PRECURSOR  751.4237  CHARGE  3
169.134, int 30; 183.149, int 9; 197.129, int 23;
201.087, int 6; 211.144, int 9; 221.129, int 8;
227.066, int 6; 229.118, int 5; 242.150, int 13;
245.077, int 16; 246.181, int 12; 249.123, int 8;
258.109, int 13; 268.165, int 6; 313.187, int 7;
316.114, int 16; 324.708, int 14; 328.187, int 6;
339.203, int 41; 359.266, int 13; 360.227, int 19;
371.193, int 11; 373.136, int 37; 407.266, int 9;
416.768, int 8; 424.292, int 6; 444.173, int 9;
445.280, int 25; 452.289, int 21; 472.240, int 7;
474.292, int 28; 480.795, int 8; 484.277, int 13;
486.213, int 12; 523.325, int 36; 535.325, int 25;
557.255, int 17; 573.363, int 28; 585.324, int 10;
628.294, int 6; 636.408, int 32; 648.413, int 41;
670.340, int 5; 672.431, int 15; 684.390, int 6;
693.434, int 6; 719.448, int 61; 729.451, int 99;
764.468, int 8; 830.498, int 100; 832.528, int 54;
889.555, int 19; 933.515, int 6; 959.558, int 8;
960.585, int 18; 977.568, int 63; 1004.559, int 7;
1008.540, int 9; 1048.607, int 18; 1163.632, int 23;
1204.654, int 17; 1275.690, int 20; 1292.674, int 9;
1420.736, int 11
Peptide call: PVPLQLAIGAEDAFTGVVDLVK, 0.99
Precursor error: +1.3 ppm | Bonds covered: 18 of 21 | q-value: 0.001 | Species: Photorhabdus laumondii | Peptide ends: one end was not made by the enzyme | Stretches of unproven order: P1-V2, P3-L4, V21-K22
Ions assigned:
- y2, 246.181
- y3, 359.266
- y4, 474.292
- y5, 573.363
- y6, 672.431
- y7, 729.451
- y8, 830.498
- y9, 977.568
- y10, 1048.607
- y11, 1163.632
- y12, 1292.674
- y14, 1420.736
- b2, 197.129
- b4, 407.266
- b5, 535.325
- b6, 648.413
- b7, 719.448
- b8, 832.528
- b9, 889.555
- b10, 960.585
- b12, 1204.654
- b13, 1275.690
- y9-H2O, 959.558
- a2, 169.134
- internal-PL-CO, 183.149
- internal-AE, 201.087
- internal-PL, 211.144
- internal-FT-CO, 221.129
- internal-ED-H2O, 227.066
- internal-DL, 229.118
- internal-LQ, 242.150
- internal-ED, 245.077
- internal-FT, 249.123
- internal-GAE, 258.109
- internal-QLA, 313.187
- internal-AED, 316.114
- internal-VDL, 328.187
- internal-PLQ, 339.203
- internal-IGAE, 371.193
- internal-GAED, 373.136
- internal-PLQL, 452.289
- internal-PLQLA, 523.325
- internal-PLQLAI, 636.408

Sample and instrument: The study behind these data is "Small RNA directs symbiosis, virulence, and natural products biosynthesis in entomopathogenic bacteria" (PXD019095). Taxon: Photorhabdus laumondii. The peptides result from digestion with trypsin. Instrument used: Q Exactive.